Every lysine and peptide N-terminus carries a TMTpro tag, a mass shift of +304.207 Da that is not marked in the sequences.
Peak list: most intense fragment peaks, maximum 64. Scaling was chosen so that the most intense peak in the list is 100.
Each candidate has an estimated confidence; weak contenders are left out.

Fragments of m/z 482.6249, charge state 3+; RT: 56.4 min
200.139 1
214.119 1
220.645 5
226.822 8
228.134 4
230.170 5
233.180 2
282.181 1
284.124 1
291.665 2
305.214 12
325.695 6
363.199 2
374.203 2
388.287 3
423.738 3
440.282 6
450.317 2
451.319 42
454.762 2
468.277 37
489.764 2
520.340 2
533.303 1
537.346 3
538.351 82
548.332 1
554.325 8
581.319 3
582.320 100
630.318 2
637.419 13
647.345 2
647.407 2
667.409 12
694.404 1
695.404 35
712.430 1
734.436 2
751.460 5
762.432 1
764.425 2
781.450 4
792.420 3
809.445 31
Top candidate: YNLNVSK [very strong]
Elemental formula: C53[13C]14H110N12[15N]4O18
Monoisotopic mass: 1444.8535 Da
Matched intensity: 86%
Bonds covered: 6 of 6
Taxon: Bdellovibrio bacteriovorus
Peaks accounted for: NL-CO internal = 200.14; NV internal = 214.12; NL internal = 228.13; whole tag = 305.21; a1 = 440.28; y1 = 451.32; b1 = 468.28; y2-H2O = 520.34; y2 = 538.35; a2 = 554.33; b2 = 582.32; y3 = 637.42; a3 = 667.41; b3 = 695.40; y4-NH3 = 734.44; y4 = 751.46; a4 = 781.45; b4-NH3 = 792.42; b4 = 809.45

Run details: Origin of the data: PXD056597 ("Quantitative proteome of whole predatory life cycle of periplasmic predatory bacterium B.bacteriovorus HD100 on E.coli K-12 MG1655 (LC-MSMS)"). Species sampled: Bdellovibrio bacteriovorus HD100. Sample conditions: strain: HD100 and K-12 MG1655; material: cell pellet; genotype: wild type; medium: Ca/HEPES buffer. The peptides come from proteins digested with trypsin. Instrument for these spectra: Orbitrap Fusion Lumos.